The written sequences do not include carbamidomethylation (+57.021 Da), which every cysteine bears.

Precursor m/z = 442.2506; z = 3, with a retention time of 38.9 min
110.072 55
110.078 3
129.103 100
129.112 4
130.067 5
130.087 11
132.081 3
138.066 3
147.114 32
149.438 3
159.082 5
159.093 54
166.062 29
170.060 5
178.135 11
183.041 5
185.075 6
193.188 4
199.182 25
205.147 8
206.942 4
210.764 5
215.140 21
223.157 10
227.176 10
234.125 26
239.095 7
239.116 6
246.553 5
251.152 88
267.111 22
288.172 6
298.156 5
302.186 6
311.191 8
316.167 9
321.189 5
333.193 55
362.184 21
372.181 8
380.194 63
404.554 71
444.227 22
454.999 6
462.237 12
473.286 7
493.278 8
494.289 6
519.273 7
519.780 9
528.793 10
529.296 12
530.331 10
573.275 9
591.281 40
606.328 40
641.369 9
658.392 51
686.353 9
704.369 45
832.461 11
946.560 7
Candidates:
#1 LHELKLEEWK (99%)
Mods: none
Precursor mass error: +8.5 ppm
Bonds covered: 9 of 9
Protein match: Complex I assembly factor TIMMDC1, mitochondrial (TIMMDC1, Q9NPL8)
Observed mass: 1323.730 Da
Fragment annotation: y1 (147.114), y2 (333.193), y3 (462.237), y4 (591.281), y5 (704.369), y6 (832.461), y9^2+ (606.328), y9^3+ (404.554), b2 (251.152), b3 (380.194), b4 (493.278), b5^2+ (311.191), y1-18 (129.103), y1-17 (130.087), y2-17 (316.167), y3-18 (444.227), y4-18 (573.275), y5-18 (686.353), y8-18^2+ (528.793), b3-18 (362.184), b5-18^2+ (302.186), a2 (223.157), int(HE-28) (239.116), int(HE) (267.111), int(LEE) (372.181), imm. H (110.072), imm. W (159.093), y8-18^2+ 13C (529.296)

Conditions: Species: Homo sapiens. The experiment used HCD for fragmentation.